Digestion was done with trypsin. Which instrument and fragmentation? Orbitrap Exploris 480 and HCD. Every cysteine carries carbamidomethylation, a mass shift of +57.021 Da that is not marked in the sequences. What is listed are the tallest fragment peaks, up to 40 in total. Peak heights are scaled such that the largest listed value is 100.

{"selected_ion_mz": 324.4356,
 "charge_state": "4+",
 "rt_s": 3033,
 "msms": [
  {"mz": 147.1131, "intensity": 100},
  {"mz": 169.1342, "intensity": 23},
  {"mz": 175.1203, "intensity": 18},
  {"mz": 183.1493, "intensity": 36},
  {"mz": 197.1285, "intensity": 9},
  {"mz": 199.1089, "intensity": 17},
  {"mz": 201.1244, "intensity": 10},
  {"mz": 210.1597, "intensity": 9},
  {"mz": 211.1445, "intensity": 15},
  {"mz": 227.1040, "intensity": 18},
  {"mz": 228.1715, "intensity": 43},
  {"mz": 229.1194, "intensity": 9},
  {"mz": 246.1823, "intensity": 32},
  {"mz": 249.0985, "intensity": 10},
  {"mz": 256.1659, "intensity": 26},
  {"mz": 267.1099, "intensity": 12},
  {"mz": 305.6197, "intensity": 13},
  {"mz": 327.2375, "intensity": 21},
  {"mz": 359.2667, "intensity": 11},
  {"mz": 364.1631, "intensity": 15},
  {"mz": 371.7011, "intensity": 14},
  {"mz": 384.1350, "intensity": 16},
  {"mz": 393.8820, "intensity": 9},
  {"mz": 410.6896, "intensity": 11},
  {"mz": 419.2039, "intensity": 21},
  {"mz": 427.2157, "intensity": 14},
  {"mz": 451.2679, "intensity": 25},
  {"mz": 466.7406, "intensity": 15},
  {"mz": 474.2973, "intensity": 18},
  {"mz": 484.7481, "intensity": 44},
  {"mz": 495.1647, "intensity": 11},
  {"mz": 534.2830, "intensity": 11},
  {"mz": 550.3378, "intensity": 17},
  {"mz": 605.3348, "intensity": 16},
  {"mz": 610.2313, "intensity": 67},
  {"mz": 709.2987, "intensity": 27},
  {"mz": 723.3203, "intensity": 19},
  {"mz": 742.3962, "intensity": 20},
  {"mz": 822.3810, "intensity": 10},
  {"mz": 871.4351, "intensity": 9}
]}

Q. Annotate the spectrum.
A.
  147.1131 y1
  169.1342 VP-CO internal
  197.1285 VP internal
  199.1089 PE-CO internal
  201.1244 DL-CO internal
  210.1597 b2-H2O
  211.1445 b2-NH3
  227.1040 PE internal
  228.1715 b2
  229.1194 DL internal
  246.1823 y2
  249.0985 EH-H2O internal
  267.1099 EH internal
  327.2375 b3
  359.2667 y3
  364.1631 PEH internal
  371.7011 y6²⁺
  384.1350 HMD internal
  427.2157 y7-H2O²⁺
  474.2973 y4
  484.7481 y8²⁺
  534.2830 y9²⁺
  605.3348 y5
  610.2313 PEHMD internal
  723.3203 PEHMDL internal
  742.3962 y6
  871.4351 y7

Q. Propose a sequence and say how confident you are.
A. VKVPEHMDLVK (99%)